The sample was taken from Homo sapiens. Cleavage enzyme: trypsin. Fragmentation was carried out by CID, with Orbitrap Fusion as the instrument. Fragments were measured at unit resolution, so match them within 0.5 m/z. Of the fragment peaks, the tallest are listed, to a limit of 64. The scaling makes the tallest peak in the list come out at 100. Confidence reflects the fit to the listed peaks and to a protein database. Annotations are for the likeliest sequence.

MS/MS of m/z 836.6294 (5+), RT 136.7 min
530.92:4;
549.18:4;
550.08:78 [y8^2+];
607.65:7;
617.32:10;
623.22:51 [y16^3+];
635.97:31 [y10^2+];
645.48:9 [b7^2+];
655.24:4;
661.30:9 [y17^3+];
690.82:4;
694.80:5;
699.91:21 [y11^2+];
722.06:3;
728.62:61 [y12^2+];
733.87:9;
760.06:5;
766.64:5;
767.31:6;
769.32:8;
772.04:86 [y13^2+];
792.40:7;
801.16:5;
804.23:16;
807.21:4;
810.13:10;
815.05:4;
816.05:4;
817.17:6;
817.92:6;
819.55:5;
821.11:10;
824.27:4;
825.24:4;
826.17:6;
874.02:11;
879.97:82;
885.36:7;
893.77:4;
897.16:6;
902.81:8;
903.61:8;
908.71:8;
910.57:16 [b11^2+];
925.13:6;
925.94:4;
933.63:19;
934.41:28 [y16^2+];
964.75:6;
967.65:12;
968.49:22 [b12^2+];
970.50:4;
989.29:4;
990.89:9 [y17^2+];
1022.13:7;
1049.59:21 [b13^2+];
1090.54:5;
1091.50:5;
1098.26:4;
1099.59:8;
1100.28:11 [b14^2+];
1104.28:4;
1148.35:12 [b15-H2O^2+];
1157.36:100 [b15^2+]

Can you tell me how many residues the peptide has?
A total of 31 residues.

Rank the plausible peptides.
- (tmt)-LNVFK(tmt)NDQDTWDYTNPNLSGQGDPGSNPNK(tmt)R - almost certain, 99%